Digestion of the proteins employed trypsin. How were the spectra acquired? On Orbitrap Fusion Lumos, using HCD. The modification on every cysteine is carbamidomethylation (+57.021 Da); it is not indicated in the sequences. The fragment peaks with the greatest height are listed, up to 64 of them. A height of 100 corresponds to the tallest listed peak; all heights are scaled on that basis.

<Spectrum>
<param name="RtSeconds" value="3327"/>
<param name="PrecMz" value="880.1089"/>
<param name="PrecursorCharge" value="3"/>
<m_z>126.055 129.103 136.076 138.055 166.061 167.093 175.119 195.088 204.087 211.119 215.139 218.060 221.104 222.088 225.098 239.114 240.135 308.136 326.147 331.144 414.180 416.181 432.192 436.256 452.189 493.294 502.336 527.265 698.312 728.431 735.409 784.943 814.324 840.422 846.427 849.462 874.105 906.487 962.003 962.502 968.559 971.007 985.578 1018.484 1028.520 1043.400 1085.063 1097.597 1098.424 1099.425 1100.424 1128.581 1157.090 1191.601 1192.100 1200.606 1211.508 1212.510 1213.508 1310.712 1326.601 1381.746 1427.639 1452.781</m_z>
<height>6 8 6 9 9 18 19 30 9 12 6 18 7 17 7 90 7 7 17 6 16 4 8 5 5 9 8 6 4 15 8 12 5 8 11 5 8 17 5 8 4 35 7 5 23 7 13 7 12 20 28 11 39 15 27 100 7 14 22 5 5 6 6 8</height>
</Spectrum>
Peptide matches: {"THSGSLDENEVAANVETRPELITR": "99%"}
Calculated monoisotopic mass: 2637.2994 Da
Matched intensity: 66%
Peptide ends: one end was not made by the enzyme
Interpreted peaks:
mz,ion
175.119,y1
211.119,a2
215.139,internal IT
221.104,b2-H2O
225.098,internal HS
239.114,b2
308.136,b3-H2O
326.147,b3
414.180,b8++
452.189,b5-H2O
493.294,y8++
502.336,y4
698.312,b7
728.431,y6
735.409,y13++
784.943,y14++
846.427,y23+++
849.462,y15++
874.105,precursor-H2O+++
906.487,y16++
962.003,y17-H2O++
962.502,y17-NH3++
968.559,y8-NH3
971.007,y17++
985.578,y8
1028.520,y18++
1085.063,y19++
1097.597,y9-NH3
1128.581,y20++
1157.090,y21++
1191.601,y22-H2O++
1192.100,y22-NH3++
1200.606,y22++
1310.712,y11-NH3
1381.746,y12-NH3
1452.781,y13-NH3